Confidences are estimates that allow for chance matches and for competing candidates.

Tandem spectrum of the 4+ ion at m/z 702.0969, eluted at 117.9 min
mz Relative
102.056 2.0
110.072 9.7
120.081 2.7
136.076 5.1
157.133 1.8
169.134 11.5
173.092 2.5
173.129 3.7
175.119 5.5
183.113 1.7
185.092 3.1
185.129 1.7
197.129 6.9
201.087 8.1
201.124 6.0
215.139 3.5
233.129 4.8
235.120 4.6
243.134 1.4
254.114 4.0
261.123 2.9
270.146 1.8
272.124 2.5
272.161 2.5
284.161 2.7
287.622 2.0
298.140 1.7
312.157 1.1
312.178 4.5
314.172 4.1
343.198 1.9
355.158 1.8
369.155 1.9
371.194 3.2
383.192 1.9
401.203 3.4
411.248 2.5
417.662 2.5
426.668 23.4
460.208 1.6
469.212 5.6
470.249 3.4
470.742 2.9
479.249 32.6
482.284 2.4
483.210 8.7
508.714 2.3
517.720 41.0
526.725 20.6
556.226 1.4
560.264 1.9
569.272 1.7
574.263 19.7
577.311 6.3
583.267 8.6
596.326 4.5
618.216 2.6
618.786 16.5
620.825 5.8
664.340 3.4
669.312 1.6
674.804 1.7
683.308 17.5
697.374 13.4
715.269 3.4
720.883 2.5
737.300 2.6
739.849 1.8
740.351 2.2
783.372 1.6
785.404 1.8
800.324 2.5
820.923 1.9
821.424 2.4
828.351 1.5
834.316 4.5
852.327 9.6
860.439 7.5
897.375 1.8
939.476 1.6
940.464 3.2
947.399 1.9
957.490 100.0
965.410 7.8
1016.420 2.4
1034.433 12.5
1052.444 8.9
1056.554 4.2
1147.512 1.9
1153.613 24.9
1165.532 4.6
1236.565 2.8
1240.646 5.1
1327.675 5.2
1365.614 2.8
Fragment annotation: 175.119 = y1, 312.178 = y2, 411.248 = y3, 482.284 = y4, 596.326 = y5, 697.374 = y6, 233.129 = y6 3+, 860.439 = y7, 957.490 = y8, 479.249 = y8 2+, 1056.554 = y9, 1153.613 = y10, 577.311 = y10 2+, 1240.646 = y11, 620.825 = y11 2+, 1327.675 = y12, 664.340 = y12 2+, 720.883 = y13 2+, 785.404 = y14 2+, 820.923 = y15 2+, 235.120 = b2, 287.622 = b5 2+, 737.300 = b6, 369.155 = b6 2+, 852.327 = b7, 426.668 = b7 2+, 965.410 = b8, 483.210 = b8 2+, 1052.444 = b9, 526.725 = b9 2+, 1165.532 = b10, 583.267 = b10 2+, 1236.565 = b11, 618.786 = b11 2+, 1365.614 = b12, 683.308 = b12 2+, 739.849 = b13 2+, 783.372 = b14 2+, 939.476 = y8-H2O, 940.464 = y8-NH3, 470.249 = y8-H2O 2+, 556.226 = b5-H2O, 834.316 = b7-H2O, 417.662 = b7-H2O 2+, 947.399 = b8-H2O, 1034.433 = b9-H2O, 517.720 = b9-H2O 2+, 1147.512 = b10-H2O, 574.263 = b10-H2O 2+, 157.133 = int. LA-CO, 169.134 = int. PV-CO, 173.092 = int. AE-CO, 173.129 = int. IS-CO, 183.113 = int. IS-H2O, 185.092 = int. PS, 185.129 = int. LA, 197.129 = int. PV, 201.087 = int. AE, 201.124 = int. IS, 215.139 = int. EL-CO, 243.134 = int. EL, 254.114 = int. SSP-H2O, 261.123 = int. PY, 272.124 = int. SSP, 272.161 = int. SLA, 284.161 = int. SPV, 314.172 = int. LAE, 371.194 = int. SSPV, 401.203 = int. SLAE, 715.269 = int. PSHDYD, 102.056 = imm E, 110.072 = imm H, 136.076 = imm Y, 740.351 = b13 2+ iso1, 821.424 = y15 2+ iso1
Top hit: HPSHDYDISLAELSSPVPYTNAVHR
Reliability: secure
Calculated monoisotopic mass: 2804.3518 Da
Source protein: Transmembrane protease serine 11E (TMPRSS11E, Q9UL52)
Protein's organism: Homo sapiens

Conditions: The sample material stems from Homo sapiens. Recorded for this sample: material: stimulated saliva; extract: LysC and trypsin digest; method: nano-LC C18 reversed phase, Q Exactive HF, top12 DDA HCD. Digested with trypsin. MS/MS fragmentation: HCD.